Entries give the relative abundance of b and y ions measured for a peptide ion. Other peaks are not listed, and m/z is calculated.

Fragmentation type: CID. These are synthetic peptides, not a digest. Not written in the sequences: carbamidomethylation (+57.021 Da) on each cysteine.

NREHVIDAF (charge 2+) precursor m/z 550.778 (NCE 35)
[166.086,0.02] <y1>
[237.123,0.04] <y2>
[269.130,0.02] <b4^2+>
[318.664,0.11] <b5^2+>
[352.150,0.03] <y3>
[375.206,0.12] <b6^2+>
[400.194,0.02] <b3>
[432.720,0.86] <b7^2+>
[465.234,0.07] <y4>
[468.238,1.00] <b8^2+>
[493.756,0.02] <y8^2+>
[537.253,0.10] <b4>
[636.321,0.28] <b5>
[701.362,0.03] <y6>
[749.405,0.27] <b6>
[864.432,0.07] <b7>
[935.469,0.02] <b8>

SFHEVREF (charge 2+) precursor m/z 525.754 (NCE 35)
[235.108,0.01] <b2>
[372.167,0.09] <b3>
[378.693,0.02] <b6^2+>
[408.704,1.00] <y6^2+>
[443.214,0.11] <b7^2+>
[451.230,0.07] <y3>
[482.238,0.04] <y7^2+>
[501.209,0.07] <b4>
[550.298,0.18] <y4>
[600.278,0.03] <b5>
[679.341,0.33] <y5>
[756.379,0.02] <b6>
[816.400,0.10] <y6>
[885.421,0.01] <b7>

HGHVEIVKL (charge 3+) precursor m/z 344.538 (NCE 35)
[132.102,0.26] <y1>
[166.577,0.07] <b3^2+>
[195.088,0.14] <b2>
[216.111,0.19] <b4^2+>
[236.678,0.06] <y4^2+>
[260.197,0.24] <y2>
[280.632,1.00] <b5^2+>
[301.200,0.07] <y5^2+>
[332.147,0.95] <b3>
[337.174,0.38] <b6^2+>
[350.734,0.05] <y6^2+>
[359.265,0.22] <y3>
[386.709,0.15] <b7^2+>
[431.215,0.17] <b4>
[447.774,0.14] <y8^2+>
[450.756,0.22] <b8^2+>
[472.349,0.77] <y4>
[560.258,0.14] <b5>
[601.392,0.35] <y5>
[673.342,0.16] <b6>
[700.460,0.02] <y6>
[772.410,0.13] <b7>

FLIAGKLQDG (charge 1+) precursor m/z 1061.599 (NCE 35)
[374.244,0.04] <b3>
[432.209,0.01] <y4>
[445.281,0.05] <b4>
[502.302,0.06] <b5>
[560.304,0.07] <y5>
[617.325,0.20] <y6>
[630.397,0.20] <b6>
[688.362,0.22] <y7>
[743.481,0.69] <b7>
[801.446,0.13] <y8>
[871.540,0.48] <b8>
[914.531,0.02] <y9>
[986.567,1.00] <b9>

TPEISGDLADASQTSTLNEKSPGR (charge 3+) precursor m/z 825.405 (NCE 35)
[328.150,0.07] <b3>
[329.193,0.04] <y3>
[416.225,0.05] <y4>
[441.234,0.05] <b4>
[501.272,0.01] <y9^2+>
[528.266,0.03] <b5>
[544.320,0.04] <y5>
[595.312,0.02] <y11^2+>
[659.341,0.02] <y12^2+>
[673.363,0.02] <y6>
[700.315,0.04] <b7>
[702.857,0.06] <y13^2+>
[738.376,0.15] <y14^2+>
[787.406,0.08] <y7>
[795.890,0.17] <y15^2+>
[813.399,0.06] <b8>
[831.408,0.05] <y16^2+>
[884.436,0.02] <b9>
[887.950,0.18] <y17^2+>
[900.490,0.03] <y8>
[945.464,0.09] <y18^2+>
[973.974,0.40] <y19^2+>
[999.463,0.04] <b10>
[1001.537,0.03] <y9>
[1017.490,1.00] <y20^2+>
[1070.500,0.02] <b11>
[1074.032,0.35] <y21^2+>
[1088.569,0.03] <y10>
[1138.554,0.18] <y22^2+>
[1187.080,0.01] <y23^2+>
[1189.617,0.03] <y11>
[1404.708,0.01] <y13>
[1475.745,0.01] <y14>

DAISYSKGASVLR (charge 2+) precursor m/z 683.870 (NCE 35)
[288.203,0.03] <y2>
[300.155,0.06] <b3>
[365.732,0.04] <y7^2+>
[387.187,0.09] <b4>
[409.248,0.09] <y8^2+>
[474.303,0.15] <y4>
[490.738,0.15] <b10^2+>
[534.296,0.74] <y10^2+>
[545.341,0.11] <y5>
[550.251,0.02] <b5>
[590.838,0.56] <y11^2+>
[596.814,0.01] <b12^2+>
[602.362,1.00] <y6>
[626.356,0.62] <y12^2+>
[637.283,0.06] <b6>
[730.457,0.38] <y7>
[765.378,0.02] <b7>
[817.489,0.82] <y8>
[822.399,0.04] <b8>
[893.436,0.07] <b9>
[980.552,0.37] <y9>
[1067.584,0.61] <y10>
[1079.537,0.02] <b11>
[1180.668,0.04] <y11>
[1192.621,0.05] <b12>

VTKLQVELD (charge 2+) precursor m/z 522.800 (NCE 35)
[201.123,0.15] <b2>
[247.129,0.44] <y2>
[329.218,0.11] <b3>
[376.171,0.26] <y3>
[399.740,0.22] <b7^2+>
[442.302,0.59] <b4>
[456.282,0.96] <b8^2+>
[473.266,0.07] <y8^2+>
[475.240,0.48] <y4>
[570.361,0.63] <b5>
[603.298,0.15] <y5>
[669.429,0.70] <b6>
[716.383,0.22] <y6>
[798.472,1.00] <b7>
[844.477,0.59] <y7>
[911.556,0.19] <b8>
[945.525,0.11] <y8>

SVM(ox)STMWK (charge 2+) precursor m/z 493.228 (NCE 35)
[147.113,0.02] <y1>
[187.108,0.18] <b2>
[333.192,0.09] <y2>
[334.143,0.11] <b3>
[400.177,0.42] <y6^2+>
[421.175,0.11] <b4>
[449.712,0.07] <y7^2+>
[464.233,0.08] <y3>
[522.223,0.01] <b5>
[565.280,0.04] <y4>
[652.312,0.37] <y5>
[653.263,0.15] <b6>
[799.348,1.00] <y6>
[839.343,0.08] <b7>

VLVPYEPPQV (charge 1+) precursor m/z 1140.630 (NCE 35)
[343.198,0.04] <y3>
[440.250,0.82] <y4>
[569.293,0.04] <y5>
[701.387,0.07] <b6>
[798.440,0.02] <b7>
[829.409,1.00] <y7>
[928.477,0.11] <y8>
[1023.551,0.08] <b9>

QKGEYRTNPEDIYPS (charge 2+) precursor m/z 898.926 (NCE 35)
[366.166,0.09] <y3>
[479.250,0.04] <y4>
[489.244,0.02] <b8^2+>
[537.770,0.01] <b9^2+>
[594.277,0.03] <y5>
[596.286,0.02] <y10^2+>
[602.291,0.02] <b10^2+>
[659.805,0.03] <b11^2+>
[677.817,0.02] <y11^2+>
[716.347,0.13] <b12^2+>
[723.320,0.04] <y6>
[742.339,0.04] <y12^2+>
[762.389,0.03] <b6>
[770.849,0.05] <y13^2+>
[797.878,1.00] <b13^2+>
[820.372,0.07] <y7>
[834.897,0.04] <y14^2+>
[846.405,0.18] <b14^2+>
[863.437,0.14] <b7>
[977.480,0.07] <b8>
[1035.463,0.01] <y9>
[1203.575,0.03] <b10>
[1318.602,0.09] <b11>
[1354.627,0.03] <y11>
[1431.686,0.07] <b12>
[1540.691,0.02] <y13>
[1594.750,0.09] <b13>

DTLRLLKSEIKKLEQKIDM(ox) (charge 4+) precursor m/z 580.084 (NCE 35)
[166.053,0.03] <y1>
[217.082,0.06] <b2>
[243.637,0.01] <b4^2+>
[281.080,0.06] <y2>
[300.179,0.01] <b5^2+>
[330.166,0.06] <b3>
[340.851,0.01] <y8^3+>
[394.164,0.03] <y3>
[420.769,0.01] <b7^2+>
[421.244,0.06] <y10^3+>
[446.726,0.15] <y7^2+>
[464.285,0.12] <b8^2+>
[475.964,0.25] <b12^3+>
[486.267,0.09] <b4>
[493.269,0.55] <y12^3+>
[510.773,0.22] <y8^2+>
[513.659,0.15] <b13^3+>
[522.259,0.09] <y4>
[528.806,0.07] <b9^2+>
[535.968,0.12] <y13^3+>
[556.673,0.24] <b14^3+>
[599.351,0.27] <b5>
[611.357,0.01] <y15^3+>
[631.363,0.33] <y10^2+>
[642.058,0.19] <b16^3+>
[649.396,0.28] <b11^2+>
[650.318,0.18] <y5>
[663.391,0.06] <y16^3+>
[679.753,0.30] <b17^3+>
[695.884,0.27] <y11^2+>
[701.085,0.19] <y17^3+>
[712.435,0.91] <b6>
[713.443,0.43] <b12^2+>
[718.095,1.00] <b18^3+>
[734.768,0.03] <y18^3+>
[739.400,0.81] <y12^2+>
[769.985,0.04] <b13^2+>
[779.360,0.12] <y6>
[803.448,0.19] <y13^2+>
[834.506,0.04] <b14^2+>
[840.530,0.33] <b7>
[859.990,0.01] <y14^2+>
[892.444,0.13] <y7>
[898.536,0.04] <b15^2+>
[1020.539,0.04] <y8>
[1169.689,0.03] <b10>

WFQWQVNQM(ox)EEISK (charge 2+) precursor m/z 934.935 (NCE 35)
[334.155,0.05] <b2>
[347.229,0.10] <y3>
[462.214,0.21] <b3>
[476.271,0.08] <y4>
[605.314,0.10] <y5>
[611.293,0.02] <y10^2+>
[648.293,0.18] <b4>
[704.332,0.02] <y11^2+>
[752.349,0.20] <y6>
[768.362,0.31] <y12^2+>
[776.352,0.20] <b5>
[841.896,0.05] <y13^2+>
[875.420,0.36] <b6>
[880.408,0.15] <y7>
[989.463,0.07] <b7>
[994.451,1.00] <y8>
[1093.519,0.54] <y9>
[1117.521,0.07] <b8>
[1221.578,0.49] <y10>
[1264.557,0.04] <b9>
[1393.599,0.05] <b10>
[1407.657,0.50] <y11>
[1522.642,0.08] <b11>
[1535.716,0.07] <y12>
[1635.726,0.16] <b12>
[1722.758,0.04] <b13>

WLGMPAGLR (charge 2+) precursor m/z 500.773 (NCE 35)
[175.119,0.02] <y1>
[300.171,0.24] <b2>
[357.192,0.06] <b3>
[416.262,0.01] <y4>
[488.233,0.12] <b4>
[513.314,0.51] <y5>
[644.355,0.05] <y6>
[701.376,1.00] <y7>
[814.460,0.04] <y8>